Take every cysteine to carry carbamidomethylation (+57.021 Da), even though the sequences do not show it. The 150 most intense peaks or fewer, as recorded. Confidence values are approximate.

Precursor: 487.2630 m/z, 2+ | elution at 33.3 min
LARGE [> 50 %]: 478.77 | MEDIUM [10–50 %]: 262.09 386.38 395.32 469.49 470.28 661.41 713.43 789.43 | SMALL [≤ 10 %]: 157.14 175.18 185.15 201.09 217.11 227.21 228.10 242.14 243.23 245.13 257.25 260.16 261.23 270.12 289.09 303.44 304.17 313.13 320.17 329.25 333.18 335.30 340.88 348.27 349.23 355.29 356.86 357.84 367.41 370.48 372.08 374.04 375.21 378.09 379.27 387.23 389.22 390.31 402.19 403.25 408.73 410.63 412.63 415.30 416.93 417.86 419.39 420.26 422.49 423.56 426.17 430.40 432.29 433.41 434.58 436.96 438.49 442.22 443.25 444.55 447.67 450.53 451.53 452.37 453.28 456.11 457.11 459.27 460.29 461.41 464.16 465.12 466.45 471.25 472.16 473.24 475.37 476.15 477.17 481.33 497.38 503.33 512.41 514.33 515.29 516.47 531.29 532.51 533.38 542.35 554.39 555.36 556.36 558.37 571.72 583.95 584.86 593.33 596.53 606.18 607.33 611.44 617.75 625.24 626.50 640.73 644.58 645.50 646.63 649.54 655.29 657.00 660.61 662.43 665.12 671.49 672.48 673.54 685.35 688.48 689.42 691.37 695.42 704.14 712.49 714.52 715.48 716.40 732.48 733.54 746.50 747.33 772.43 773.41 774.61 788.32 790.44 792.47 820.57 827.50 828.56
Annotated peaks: 157.14 -> a2, 185.15 -> b2, 242.14 -> y2, 313.13 -> b3, 386.38 -> y7-H2O^2+, 395.32 -> y7^2+, 442.22 -> b4-H2O, 460.29 -> b4, 531.29 -> b5, 645.50 -> b6, 646.63 -> b6 isotope, 661.41 -> y6, 662.43 -> y6 isotope, 772.43 -> y7-NH3, 773.41 -> y7-NH3 isotope, 789.43 -> y7, 790.44 -> y7 isotope
Best hit: AIQFANSSK(+8.01) [almost certain, 99%]
Monoisotopic mass: 972.5120 Da | Precursor error: -0.6 ppm | Cleavages seen: 6 of 8 | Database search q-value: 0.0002 | Protein: Serine protease HtrA-like (NWMN_1621, A0A0H3K902) | Position in protein: 188-196 | Measured neutral mass: 972.511 Da

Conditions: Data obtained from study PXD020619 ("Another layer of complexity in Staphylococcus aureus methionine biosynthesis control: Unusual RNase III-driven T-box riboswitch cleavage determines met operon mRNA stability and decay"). Derived from Staphylococcus aureus subsp. aureus str. Newman. The enzyme used for digestion was trypsin. Fragment ions were generated by CID. Fragments were measured at unit resolution, so match them within 0.5 m/z.